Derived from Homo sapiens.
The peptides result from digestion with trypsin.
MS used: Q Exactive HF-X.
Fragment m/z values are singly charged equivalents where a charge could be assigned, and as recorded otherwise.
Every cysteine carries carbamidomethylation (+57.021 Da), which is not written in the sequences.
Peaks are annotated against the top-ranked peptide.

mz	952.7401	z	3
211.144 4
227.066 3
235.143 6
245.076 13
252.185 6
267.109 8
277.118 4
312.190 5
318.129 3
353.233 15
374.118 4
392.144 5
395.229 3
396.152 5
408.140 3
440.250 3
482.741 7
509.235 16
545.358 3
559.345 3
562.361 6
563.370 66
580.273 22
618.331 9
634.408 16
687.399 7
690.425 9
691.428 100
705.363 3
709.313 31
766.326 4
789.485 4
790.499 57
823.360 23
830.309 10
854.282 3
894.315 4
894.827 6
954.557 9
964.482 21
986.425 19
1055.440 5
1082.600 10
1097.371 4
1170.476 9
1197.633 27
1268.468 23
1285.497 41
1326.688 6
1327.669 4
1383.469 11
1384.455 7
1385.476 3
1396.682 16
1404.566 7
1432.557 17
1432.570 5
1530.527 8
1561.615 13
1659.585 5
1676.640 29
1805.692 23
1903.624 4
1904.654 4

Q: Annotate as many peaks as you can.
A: 691.428 y7 | 563.370 y5 | 790.499 y8 | 1285.497 b11-H3PO4 | 709.313 b6 | 1676.640 b14-H3PO4 | 1197.633 y11 | 823.360 b7 | 1805.692 b15-H3PO4 | 580.273 b5 | 986.425 b8 | 509.235 b4 | 634.408 y6 | 353.233 y3 | 1561.615 b13-H3PO4 | 245.076 internal ED | 1383.469 b11 | 1082.600 y10 | 1170.476 b10-H3PO4 | 267.109 b2 | 1530.527 b12 | 252.185 y2 | 1326.688 y12 | 396.152 b3 | 1659.585 b13 | 1432.570 b12-H3PO4 | 392.144 internal DFE | 1055.440 b9-H3PO4 | 312.190 internal PLT | 374.118 internal EDE | 277.118 internal FE | 211.144 internal PL | 408.140 internal DEY | 545.358 y5-H2O | 227.066 internal ED-H2O

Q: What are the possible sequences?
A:
* HEELAENYS[Phospho]DDFEDEYVGAPLTTK[Label:2H(4)] (99%)

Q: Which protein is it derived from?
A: Centrosomal protein of 162 kDa (CEP162, Q5TB80), residues 186 to 209.